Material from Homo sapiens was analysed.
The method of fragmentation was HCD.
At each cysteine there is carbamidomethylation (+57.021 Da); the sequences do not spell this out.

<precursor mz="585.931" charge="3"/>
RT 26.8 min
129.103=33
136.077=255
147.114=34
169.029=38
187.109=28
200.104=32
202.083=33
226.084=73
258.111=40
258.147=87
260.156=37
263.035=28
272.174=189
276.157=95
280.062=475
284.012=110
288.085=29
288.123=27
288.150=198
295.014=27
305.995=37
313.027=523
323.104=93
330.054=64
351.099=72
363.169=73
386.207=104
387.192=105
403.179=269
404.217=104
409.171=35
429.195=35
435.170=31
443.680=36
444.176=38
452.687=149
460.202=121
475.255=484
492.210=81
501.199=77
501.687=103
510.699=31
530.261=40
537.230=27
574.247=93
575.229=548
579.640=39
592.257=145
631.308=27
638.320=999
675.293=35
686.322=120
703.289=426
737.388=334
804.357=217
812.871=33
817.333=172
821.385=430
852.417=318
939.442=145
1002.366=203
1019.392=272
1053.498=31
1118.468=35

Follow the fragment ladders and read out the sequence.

Neutral precursor mass: 1754.771 Da, from m/z 585.931 at charge 3+.

Series: y; read from: C-terminus; start: water plus a proton (19.018):
y1 147.114: +128.096 = K
y2 276.157: +129.043 = E
y3 404.217: +128.060 = Q
y4 475.255: +71.038 = A
y5 638.320: +163.065 = Y
y6 737.388: +99.068 = V
y7 852.417: +115.029 = D
y8 939.442: +87.025 = S
y9 1053.498: +114.056 = N
MH+ - last y ion: 702.28 = an open gap

Stepping through the b ions from the N-terminus, beginning from a proton (1.007):
b2 288.150: +287.143 = a gap, perhaps M + R, or T + W
b3 403.179: +115.029 = a mass that would fit D
b4 460.202: +57.023 = G
b5 575.229: +115.027 = D
b6 703.289: +128.060 = Q
b7 817.333: +114.044 = N
b9 1019.392: +202.059 = a gap, perhaps A + M, or D + S
b10 1118.468: +99.076 = V

Result: (287.143 Da)(115.029 Da)GDQNSDVYAQEK, incomplete where a mass is shown.

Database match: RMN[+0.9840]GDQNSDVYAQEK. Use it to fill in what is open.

Gap 287.143 -> RM (287.142)
Gap 115.029 -> N[+0.9840] (115.027)
Its calculated mass is 1754.753 Da, and the precursor gives 1754.771.

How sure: 99%
Assignments: 638.320 y5, 575.229 b5, 475.255 y4, 703.289 b6, 737.388 y6, 852.417 y7, 1019.392 b9, 403.179 b3, 136.077 imm. Y, 1002.366 b9-NH3, 288.150 b2, 817.333 b7, 452.687 b8++, 939.442 y8, 460.202 b4, 387.192 y3-NH3, 386.207 y3-H2O, 404.217 y3, 501.687 b9-NH3++, 276.157 y2, 258.147 y2-H2O, 492.210 internal-YAQE, 501.199 b9-H2O++, 363.169 internal-YAQ, 258.111 internal-QE, 444.176 b8-NH3++, 260.156 a2, 443.680 b8-H2O++, 1118.468 b10, 675.293 a6, 409.171 b7++, 147.114 y1, 202.083 internal-NS, 129.103 y1-H2O, 200.104 internal-AQ, 1053.498 y9, 288.085 internal-N[+0.9840]GD